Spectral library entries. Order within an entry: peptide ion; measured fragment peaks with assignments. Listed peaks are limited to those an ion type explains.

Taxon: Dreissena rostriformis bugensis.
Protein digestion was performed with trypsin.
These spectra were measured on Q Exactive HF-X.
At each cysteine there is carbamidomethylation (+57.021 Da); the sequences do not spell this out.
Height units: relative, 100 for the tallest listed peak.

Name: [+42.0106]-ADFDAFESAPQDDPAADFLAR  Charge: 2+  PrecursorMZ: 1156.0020
120.081 [25] (Imm-F)
175.119 [14] (y1)
229.081 [7] (b2)
246.156 [9] (y2)
263.101 [11] (int DF)
277.116 [7] (int FE)
334.139 [14] (int FDA)
348.154 [10] (a3)
359.239 [5] (y3)
376.149 [24] (b3)
378.129 [37] (int DFD)
449.165 [10] (int DFDA)
456.169 [10] (int PQDD)
473.163 [5] (b4-18)
491.177 [75] (b4)
506.310 [27] (y4)
562.213 [91] (b5)
621.332 [7] (y5)
709.283 [17] (b6)
860.460 [88] (y8)
975.499 [16] (y9)
1090.518 [5] (y10)
1315.625 [100] (y12)
1386.657 [10] (y13)
1473.691 [17] (y14)
1602.748 [6] (y15)
Match probability: 0.90

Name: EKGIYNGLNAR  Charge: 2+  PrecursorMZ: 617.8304
136.076 [50] (Imm-Y)
175.119 [50] (y1)
240.135 [65] (b2-18)
258.145 [12] (b2)
297.156 [14] (b3-18)
315.167 [15] (b3)
410.242 [10] (b4-18)
530.306 [28] (y5)
553.308 [16] (y10(2+))
609.316 [9] (p-17(2+))
644.346 [45] (y6)
790.384 [9] (y7-17)
807.410 [95] (y7)
920.498 [17] (y8)
977.515 [100] (y9)
Match probability: 0.99